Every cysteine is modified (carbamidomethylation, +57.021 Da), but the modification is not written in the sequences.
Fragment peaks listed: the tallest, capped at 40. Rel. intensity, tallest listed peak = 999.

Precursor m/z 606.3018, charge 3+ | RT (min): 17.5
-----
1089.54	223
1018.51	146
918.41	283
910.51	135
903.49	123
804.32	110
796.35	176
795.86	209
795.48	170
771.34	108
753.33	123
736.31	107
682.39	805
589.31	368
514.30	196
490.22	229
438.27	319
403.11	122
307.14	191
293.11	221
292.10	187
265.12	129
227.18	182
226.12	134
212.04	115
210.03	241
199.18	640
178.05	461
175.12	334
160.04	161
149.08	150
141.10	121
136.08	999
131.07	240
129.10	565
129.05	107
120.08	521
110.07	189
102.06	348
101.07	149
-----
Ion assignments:
  175.12 y1 +R
  1018.51 y9
  1089.54 y10 +A
  795.86 y15(2+)
  227.18 b2 +LL
  199.18 a2
  403.11 GDDD internal
  110.07 H immonium
  120.08 F immonium
Match: LLGDDDVADSSAFHAKR [high]
Mods: none | Elemental formula: C77H121N23O28 | Error: +4.6 ppm | Backbone bonds with an ion: 4 of 16 | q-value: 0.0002 | Neutral mass: 1815.884 Da | Residues whose order the peaks leave open: G3-V7, D9-K16

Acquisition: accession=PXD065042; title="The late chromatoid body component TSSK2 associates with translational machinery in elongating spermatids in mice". The origin of the sample is Mus musculus. Experimental condition: strain: C57BL/6; material: testis lysate; treatment: anti-TSSK2 immunoprecipitation; extract: co-immunoprecipitation on Protein G beads. The proteins underwent trypsin digestion. MS/MS on Q Exactive HF, fragmentation by HCD.